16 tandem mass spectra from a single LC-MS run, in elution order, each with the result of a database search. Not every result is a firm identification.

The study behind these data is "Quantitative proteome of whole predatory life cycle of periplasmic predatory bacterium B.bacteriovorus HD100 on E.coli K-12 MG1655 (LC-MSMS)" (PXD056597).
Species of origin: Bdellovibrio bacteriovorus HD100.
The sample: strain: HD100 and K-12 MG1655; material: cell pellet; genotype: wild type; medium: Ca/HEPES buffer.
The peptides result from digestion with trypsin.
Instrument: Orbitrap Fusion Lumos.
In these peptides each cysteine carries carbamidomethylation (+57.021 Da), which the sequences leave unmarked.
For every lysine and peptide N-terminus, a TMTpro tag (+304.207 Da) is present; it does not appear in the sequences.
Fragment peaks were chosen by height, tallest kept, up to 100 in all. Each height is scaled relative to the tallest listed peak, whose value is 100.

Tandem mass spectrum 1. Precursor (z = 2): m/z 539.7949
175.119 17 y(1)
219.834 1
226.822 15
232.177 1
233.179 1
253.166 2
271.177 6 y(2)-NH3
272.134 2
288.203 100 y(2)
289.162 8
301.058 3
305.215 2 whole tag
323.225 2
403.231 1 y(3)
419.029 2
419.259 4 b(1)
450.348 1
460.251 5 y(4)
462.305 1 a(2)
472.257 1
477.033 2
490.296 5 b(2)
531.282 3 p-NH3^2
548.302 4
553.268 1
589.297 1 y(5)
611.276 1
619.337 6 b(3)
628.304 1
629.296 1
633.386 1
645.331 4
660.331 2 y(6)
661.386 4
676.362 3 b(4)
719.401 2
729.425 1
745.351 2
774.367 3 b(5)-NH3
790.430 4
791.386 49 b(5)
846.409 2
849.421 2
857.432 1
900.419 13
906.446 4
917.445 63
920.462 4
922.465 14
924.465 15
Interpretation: NAEGDIR
Chance of being right: 0.99
Calculated mass: 1077.5739 Da; Bonds covered: 6 of 6

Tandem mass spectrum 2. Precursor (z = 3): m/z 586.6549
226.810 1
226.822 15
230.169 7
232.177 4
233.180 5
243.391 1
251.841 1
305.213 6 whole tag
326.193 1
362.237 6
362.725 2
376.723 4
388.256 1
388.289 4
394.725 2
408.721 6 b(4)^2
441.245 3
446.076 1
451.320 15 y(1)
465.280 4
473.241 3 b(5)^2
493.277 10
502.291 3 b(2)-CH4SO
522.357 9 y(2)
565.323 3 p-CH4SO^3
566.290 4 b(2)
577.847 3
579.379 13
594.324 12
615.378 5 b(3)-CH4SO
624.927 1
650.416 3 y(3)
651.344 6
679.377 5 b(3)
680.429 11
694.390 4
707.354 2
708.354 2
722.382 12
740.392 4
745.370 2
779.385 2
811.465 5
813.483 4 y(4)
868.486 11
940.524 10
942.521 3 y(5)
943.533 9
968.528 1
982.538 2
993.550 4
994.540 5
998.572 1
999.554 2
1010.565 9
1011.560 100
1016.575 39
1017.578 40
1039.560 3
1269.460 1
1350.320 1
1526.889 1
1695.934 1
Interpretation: M[+15.9949]NIHEYQAK
Chance of being right: 0.45
Alternative assignments: M[+15.9949]NLHEYQAK (0.45)
Mass alone cannot separate the I and L versions.

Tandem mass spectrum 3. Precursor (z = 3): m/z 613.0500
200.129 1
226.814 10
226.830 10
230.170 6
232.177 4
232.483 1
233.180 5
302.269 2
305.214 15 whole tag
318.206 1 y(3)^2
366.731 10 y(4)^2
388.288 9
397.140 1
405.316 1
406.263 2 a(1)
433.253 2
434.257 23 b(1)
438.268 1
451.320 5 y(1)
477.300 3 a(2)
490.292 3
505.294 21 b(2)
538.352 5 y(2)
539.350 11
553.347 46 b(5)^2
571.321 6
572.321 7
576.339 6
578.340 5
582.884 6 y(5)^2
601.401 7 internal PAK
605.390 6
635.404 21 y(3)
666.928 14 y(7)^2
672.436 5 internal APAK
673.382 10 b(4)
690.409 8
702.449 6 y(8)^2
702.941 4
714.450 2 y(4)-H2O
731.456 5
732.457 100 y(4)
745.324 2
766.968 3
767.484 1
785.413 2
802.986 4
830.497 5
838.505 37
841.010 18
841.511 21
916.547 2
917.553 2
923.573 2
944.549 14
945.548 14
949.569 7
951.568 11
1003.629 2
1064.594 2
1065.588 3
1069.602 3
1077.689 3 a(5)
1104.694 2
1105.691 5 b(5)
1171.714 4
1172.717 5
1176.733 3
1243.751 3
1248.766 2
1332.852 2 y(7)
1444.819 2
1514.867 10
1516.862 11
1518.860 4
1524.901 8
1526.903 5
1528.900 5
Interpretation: EAPAKPPSK
Chance of being right: 0.99
Calculated mass: 1836.1291 Da; Bonds covered: 7 of 8

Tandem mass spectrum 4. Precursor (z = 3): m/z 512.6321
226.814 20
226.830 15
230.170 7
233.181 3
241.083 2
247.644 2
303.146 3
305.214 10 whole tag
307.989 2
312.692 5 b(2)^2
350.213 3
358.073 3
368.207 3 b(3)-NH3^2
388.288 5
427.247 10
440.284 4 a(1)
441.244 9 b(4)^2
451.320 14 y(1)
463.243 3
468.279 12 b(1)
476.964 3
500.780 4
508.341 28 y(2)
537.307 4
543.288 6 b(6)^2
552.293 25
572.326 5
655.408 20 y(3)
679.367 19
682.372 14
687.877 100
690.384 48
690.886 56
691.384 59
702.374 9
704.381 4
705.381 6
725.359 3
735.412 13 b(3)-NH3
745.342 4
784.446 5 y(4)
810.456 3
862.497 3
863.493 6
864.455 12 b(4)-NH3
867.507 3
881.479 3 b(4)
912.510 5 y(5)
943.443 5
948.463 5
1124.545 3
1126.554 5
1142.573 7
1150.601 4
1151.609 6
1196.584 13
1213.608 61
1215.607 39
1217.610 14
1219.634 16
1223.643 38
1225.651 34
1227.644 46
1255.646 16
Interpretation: YRQEFGK
Chance of being right: 0.90
Calculated mass: 1534.8753 Da; Bonds covered: 6 of 6

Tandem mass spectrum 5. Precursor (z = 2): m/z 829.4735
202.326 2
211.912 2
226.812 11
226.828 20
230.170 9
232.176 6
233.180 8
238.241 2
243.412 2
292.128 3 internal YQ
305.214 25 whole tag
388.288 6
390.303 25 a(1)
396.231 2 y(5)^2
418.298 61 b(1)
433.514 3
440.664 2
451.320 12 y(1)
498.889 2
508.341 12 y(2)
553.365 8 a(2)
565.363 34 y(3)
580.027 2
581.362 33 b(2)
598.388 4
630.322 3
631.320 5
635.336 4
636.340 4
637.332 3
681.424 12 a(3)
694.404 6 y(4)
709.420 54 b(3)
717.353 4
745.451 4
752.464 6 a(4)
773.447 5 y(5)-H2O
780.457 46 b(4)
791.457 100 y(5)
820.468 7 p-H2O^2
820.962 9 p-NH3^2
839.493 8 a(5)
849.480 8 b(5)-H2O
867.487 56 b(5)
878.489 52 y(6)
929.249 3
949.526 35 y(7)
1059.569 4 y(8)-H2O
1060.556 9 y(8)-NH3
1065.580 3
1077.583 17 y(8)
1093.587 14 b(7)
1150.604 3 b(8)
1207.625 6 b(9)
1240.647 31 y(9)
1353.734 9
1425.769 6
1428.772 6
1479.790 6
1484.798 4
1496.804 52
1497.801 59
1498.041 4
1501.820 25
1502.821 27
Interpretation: LYQASPEGGK
Chance of being right: 0.99
Calculated mass: 1656.9332 Da; Bonds covered: 9 of 9

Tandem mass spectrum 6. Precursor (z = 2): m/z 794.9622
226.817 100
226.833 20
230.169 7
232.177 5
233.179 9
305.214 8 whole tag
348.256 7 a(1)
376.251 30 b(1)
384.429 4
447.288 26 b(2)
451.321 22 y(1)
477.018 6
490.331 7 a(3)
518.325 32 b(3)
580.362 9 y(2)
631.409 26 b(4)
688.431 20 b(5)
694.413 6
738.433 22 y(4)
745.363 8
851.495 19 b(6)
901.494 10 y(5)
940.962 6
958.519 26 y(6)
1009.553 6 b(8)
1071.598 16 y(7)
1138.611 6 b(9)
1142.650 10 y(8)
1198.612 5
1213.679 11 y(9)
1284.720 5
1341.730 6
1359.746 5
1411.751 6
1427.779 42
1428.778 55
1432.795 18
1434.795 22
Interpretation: AAALGYGTEK
Chance of being right: 0.99
Calculated mass: 1587.9118 Da; Bonds covered: 8 of 9

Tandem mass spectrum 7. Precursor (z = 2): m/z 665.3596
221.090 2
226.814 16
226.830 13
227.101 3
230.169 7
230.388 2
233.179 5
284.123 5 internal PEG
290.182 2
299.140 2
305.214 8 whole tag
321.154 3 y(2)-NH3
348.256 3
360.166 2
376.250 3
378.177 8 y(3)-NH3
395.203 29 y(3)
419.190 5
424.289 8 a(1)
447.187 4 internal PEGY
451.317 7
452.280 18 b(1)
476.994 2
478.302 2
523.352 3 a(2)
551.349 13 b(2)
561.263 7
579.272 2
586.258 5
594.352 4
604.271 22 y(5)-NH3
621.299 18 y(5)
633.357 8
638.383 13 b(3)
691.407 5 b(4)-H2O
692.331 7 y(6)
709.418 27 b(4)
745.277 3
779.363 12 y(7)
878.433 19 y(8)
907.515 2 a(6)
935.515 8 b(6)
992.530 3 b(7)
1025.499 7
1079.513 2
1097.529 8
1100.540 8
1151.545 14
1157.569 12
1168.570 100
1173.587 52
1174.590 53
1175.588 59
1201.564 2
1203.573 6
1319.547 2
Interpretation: FVSAPEGYR
Chance of being right: 0.99
Calculated mass: 1328.7049 Da; Bonds covered: 6 of 8

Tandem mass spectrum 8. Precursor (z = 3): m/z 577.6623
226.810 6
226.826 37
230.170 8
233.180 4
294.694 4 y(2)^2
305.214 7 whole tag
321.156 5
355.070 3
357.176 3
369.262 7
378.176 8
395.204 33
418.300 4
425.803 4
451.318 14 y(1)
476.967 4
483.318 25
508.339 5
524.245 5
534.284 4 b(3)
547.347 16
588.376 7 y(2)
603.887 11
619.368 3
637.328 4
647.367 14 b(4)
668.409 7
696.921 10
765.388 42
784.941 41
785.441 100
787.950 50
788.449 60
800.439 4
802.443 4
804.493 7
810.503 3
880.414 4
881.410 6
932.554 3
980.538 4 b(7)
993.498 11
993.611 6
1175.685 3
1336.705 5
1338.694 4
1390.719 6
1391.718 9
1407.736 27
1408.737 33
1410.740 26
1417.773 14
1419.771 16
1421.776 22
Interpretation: DGGLVYAYHK
Chance of being right: 0.90
Calculated mass: 1729.9649 Da; Bonds covered: 5 of 9

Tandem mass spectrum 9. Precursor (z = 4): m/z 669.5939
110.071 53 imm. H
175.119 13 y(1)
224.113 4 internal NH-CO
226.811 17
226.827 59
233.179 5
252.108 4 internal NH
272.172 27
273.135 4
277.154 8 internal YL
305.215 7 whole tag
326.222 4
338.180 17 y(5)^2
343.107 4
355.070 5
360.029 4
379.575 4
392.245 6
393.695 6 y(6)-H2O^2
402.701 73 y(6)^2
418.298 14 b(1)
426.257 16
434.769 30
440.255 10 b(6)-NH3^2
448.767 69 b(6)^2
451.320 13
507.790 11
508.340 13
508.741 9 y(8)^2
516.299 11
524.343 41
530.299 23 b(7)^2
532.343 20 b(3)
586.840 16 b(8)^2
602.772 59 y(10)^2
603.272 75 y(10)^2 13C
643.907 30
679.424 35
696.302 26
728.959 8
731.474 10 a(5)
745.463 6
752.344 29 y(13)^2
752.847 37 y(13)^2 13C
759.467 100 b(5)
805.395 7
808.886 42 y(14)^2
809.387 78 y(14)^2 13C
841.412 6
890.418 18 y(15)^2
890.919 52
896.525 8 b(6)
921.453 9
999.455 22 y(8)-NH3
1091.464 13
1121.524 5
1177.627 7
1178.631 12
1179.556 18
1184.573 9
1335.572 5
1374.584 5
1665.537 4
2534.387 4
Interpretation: IGGLNHYLLADGMPDERENTR
Chance of being right: 0.99
Calculated mass: 2674.3458 Da; Bonds covered: 11 of 20

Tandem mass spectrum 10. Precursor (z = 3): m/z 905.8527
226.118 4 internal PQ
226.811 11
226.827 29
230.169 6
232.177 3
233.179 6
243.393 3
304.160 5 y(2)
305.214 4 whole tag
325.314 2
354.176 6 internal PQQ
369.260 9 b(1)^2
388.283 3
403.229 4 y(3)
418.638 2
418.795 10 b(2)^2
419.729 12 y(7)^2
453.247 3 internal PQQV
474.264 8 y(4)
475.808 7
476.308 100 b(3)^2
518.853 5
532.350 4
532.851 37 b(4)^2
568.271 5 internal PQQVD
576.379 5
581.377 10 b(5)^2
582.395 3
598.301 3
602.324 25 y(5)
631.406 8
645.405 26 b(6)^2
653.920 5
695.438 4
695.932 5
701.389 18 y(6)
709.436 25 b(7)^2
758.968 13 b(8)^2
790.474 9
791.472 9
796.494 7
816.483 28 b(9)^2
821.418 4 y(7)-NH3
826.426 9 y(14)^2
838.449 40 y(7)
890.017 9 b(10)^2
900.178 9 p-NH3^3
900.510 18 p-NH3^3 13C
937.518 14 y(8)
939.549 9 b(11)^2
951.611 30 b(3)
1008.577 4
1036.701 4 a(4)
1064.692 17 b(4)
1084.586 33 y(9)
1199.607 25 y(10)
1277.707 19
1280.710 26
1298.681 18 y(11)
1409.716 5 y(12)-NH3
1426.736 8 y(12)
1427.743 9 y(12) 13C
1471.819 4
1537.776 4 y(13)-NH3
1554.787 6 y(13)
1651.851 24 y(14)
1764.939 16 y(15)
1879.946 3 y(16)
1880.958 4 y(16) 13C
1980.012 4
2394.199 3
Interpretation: KVDLPQQVDFVHVQAVER
Chance of being right: 0.99
Calculated mass: 2714.5365 Da; Bonds covered: 16 of 17

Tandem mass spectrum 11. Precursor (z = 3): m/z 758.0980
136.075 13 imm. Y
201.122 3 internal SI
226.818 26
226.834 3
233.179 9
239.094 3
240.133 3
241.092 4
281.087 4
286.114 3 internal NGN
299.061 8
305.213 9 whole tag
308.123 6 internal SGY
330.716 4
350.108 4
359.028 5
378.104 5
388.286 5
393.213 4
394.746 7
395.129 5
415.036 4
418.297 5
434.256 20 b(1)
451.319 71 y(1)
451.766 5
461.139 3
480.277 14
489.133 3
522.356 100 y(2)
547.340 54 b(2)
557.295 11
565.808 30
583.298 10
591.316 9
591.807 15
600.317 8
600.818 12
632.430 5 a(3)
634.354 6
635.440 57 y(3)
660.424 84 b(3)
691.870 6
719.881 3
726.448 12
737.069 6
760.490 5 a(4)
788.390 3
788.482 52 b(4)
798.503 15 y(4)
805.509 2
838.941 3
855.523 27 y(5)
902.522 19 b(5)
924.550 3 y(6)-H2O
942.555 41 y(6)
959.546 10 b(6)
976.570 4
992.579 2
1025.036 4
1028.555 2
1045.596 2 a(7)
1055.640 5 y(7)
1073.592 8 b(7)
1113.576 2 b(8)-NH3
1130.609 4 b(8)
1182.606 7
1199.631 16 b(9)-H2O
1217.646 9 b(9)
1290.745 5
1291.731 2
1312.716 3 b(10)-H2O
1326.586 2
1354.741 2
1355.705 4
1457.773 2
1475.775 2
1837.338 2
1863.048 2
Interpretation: EIIQNGNGSISGYLAK
Chance of being right: 0.99
Calculated mass: 2271.2720 Da; Bonds covered: 15 of 15

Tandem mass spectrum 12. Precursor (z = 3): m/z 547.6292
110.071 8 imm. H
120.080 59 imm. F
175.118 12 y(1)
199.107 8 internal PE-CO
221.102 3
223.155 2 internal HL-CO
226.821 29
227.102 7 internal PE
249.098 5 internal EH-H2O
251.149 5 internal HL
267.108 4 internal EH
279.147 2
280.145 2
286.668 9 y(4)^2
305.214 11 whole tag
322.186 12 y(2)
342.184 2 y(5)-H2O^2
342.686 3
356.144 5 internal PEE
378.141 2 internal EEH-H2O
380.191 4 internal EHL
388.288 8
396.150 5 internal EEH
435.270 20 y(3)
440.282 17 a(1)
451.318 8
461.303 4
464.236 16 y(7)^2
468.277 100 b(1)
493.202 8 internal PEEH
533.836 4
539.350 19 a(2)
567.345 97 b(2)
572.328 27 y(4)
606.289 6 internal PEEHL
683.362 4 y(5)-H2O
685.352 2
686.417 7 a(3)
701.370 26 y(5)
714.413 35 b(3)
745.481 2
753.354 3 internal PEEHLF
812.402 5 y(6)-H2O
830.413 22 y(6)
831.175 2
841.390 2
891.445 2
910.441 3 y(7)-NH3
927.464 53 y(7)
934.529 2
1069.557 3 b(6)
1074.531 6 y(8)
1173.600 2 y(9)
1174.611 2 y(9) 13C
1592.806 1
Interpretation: YVFPEEHLFR
Chance of being right: 0.99
Calculated mass: 1639.8683 Da; Bonds covered: 9 of 9

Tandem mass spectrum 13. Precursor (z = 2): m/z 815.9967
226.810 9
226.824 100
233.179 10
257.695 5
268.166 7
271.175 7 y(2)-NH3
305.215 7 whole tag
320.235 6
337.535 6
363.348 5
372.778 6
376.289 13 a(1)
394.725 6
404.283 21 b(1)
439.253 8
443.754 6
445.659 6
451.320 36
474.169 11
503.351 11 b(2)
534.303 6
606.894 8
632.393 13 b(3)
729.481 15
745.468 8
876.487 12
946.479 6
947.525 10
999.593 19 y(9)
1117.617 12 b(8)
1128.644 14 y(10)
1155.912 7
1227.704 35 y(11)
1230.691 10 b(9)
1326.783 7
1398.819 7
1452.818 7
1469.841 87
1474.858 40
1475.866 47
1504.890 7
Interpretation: VVEANSVNLILR
Chance of being right: 0.90
Calculated mass: 1629.9738 Da; Bonds covered: 5 of 11

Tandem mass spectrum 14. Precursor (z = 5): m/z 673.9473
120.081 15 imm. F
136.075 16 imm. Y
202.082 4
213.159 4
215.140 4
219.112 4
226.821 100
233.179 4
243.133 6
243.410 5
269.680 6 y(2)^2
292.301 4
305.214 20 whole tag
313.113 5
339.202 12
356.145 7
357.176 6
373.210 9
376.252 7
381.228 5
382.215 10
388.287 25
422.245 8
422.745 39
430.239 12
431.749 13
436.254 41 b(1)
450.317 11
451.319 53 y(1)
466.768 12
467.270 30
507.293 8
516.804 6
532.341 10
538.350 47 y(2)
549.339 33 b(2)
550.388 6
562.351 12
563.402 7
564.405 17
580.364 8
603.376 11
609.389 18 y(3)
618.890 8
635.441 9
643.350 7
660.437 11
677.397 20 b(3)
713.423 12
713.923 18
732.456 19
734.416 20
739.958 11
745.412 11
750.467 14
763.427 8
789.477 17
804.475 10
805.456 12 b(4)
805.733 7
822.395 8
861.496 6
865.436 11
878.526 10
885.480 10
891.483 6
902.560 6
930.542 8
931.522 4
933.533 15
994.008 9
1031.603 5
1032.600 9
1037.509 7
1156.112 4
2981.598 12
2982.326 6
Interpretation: MIQQFAELSGDHNPIHLNDEYASK
Chance of being right: 0.90
Calculated mass: 3364.7007 Da; Bonds covered: 7 of 23

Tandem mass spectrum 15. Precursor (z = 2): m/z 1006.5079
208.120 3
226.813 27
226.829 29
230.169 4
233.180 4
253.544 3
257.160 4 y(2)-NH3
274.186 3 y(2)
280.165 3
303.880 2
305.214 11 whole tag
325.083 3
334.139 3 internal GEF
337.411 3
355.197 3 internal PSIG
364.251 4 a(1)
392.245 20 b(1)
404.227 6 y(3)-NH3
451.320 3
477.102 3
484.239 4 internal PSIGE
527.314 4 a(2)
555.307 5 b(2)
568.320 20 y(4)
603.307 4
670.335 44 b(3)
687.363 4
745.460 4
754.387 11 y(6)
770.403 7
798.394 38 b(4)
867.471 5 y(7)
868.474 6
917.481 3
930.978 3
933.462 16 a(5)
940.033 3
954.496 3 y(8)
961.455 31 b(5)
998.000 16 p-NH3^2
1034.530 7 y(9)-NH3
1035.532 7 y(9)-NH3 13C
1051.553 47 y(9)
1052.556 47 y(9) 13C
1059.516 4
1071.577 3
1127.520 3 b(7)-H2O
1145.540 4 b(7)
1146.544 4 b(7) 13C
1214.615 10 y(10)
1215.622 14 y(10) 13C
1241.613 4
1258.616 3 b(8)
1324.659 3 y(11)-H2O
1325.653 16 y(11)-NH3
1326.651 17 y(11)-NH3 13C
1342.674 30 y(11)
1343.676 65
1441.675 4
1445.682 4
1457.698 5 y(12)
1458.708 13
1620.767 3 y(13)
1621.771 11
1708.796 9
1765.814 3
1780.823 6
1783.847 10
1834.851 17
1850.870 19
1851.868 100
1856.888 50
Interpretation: SYDQYPSIGEFFVR
Chance of being right: 0.99
Calculated mass: 2011.0012 Da; Bonds covered: 10 of 13

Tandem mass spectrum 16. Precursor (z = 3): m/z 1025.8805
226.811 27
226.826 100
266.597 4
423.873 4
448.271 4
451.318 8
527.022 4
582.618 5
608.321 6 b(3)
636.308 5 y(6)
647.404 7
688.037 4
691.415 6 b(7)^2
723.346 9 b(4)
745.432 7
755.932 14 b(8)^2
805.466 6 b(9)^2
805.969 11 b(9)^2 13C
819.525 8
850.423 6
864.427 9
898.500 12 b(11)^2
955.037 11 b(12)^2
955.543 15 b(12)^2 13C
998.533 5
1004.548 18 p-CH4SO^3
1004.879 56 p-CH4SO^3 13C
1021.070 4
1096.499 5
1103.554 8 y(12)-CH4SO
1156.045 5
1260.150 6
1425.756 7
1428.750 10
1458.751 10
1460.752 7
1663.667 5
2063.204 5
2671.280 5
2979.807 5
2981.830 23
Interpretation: STDDLLKEVGELAQGGAFGSIM[+15.9949]GR
Chance of being right: 0.90
Calculated mass: 3074.6203 Da; Bonds covered: 8 of 23